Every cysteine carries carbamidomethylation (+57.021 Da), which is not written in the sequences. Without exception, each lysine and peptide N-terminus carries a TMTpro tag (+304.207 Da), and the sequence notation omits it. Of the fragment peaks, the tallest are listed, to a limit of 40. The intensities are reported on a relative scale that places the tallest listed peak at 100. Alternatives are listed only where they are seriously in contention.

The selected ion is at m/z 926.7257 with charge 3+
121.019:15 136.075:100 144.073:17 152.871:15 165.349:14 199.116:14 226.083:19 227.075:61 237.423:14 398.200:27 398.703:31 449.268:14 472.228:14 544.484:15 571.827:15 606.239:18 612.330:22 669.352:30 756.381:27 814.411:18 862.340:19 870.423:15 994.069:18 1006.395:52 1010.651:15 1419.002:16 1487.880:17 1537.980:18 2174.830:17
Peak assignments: 862.34: y11, 1006.40: y13, 449.27: b2, 612.33: b3, 669.35: b4, 756.38: b5, 870.42: b7, 136.08: imm. Y
Candidate peptides:
1. GSYGSGGSSYGSGGGSYGSGGGGGGHGSYG: low
Precursor neutral mass: 2777.155 Da

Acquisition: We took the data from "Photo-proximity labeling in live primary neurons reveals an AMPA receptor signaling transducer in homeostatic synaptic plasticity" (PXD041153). This one is from Rattus norvegicus. Experimental condition: material: primary neurons. Proteins were cut into peptides with trypsin. Instrument | Orbitrap Exploris 480. These are deconvoluted peaks, so an ion of higher charge, the precursor included, can appear at its 1+ m/z.